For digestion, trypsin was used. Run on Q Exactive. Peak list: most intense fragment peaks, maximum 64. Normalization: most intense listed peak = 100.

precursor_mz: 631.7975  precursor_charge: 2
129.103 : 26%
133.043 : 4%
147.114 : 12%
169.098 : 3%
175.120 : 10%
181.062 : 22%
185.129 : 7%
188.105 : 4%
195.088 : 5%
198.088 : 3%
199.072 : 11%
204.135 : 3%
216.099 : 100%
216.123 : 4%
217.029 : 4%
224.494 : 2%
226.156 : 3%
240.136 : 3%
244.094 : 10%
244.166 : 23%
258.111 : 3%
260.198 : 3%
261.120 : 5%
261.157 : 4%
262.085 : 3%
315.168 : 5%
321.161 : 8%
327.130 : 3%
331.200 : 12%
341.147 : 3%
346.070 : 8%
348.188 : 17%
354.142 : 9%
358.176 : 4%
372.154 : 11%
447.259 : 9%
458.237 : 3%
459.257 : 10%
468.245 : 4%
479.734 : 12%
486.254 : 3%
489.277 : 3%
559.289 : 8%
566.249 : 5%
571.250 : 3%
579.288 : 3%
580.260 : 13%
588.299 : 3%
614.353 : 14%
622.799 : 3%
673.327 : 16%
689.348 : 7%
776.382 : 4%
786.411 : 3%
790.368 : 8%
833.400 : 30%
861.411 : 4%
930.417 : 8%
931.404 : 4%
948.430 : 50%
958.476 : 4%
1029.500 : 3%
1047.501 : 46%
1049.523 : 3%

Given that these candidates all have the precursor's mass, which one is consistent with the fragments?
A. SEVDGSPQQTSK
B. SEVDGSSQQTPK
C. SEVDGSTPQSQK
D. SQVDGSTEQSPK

The answer is D, SQVDGSTEQSPK. How many b and y ions match? 1 for A, 2 for B, 1 for C and 12 for D.

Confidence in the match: firm
Fragment assignments:
ion	m/z
y1-H2O	129.10
y1	147.11
a2	188.11
b2-H2O	198.09
b2-NH3	199.07
b2	216.10
y2-H2O	226.16
y2	244.17
internal-EQ	258.11
b3	315.17
y3	331.20
y4	459.26
y5	588.30
prec-H2O^2	622.80
y6	689.35
y7	776.38
y8	833.40
y9-H2O	930.42
y9-NH3	931.40
y9	948.43
y10-H2O	1029.50
y10	1047.50